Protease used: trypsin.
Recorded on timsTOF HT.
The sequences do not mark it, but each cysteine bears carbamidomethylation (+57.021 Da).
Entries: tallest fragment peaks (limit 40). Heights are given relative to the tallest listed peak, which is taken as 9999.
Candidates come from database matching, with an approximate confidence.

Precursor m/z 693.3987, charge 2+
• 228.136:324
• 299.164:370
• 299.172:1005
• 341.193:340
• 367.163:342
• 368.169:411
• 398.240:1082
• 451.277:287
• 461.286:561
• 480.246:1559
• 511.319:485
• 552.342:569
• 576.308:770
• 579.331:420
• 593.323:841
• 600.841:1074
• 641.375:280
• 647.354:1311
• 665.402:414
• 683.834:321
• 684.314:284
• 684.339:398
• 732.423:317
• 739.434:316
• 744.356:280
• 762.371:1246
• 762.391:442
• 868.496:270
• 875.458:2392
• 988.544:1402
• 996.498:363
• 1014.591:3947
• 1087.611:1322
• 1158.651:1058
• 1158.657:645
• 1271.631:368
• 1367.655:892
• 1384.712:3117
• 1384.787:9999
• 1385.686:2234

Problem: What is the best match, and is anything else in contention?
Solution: NLAVLLDAN(+0.98)RTGK (0.95)

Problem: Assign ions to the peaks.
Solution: y4 (461.286) | y5 (576.308) | y6 (647.354) | y7 (762.371) | y8 (875.458) | y9 (988.544) | y10 (1087.611) | y11 (1158.651) | b2 (228.136) | b3 (299.172) | b4 (398.240) | b5 (511.319) | b7 (739.434) | y7-H2O (744.356)

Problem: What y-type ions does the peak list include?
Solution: y4, y5, y6, y7, y8, y9, y10 and y11.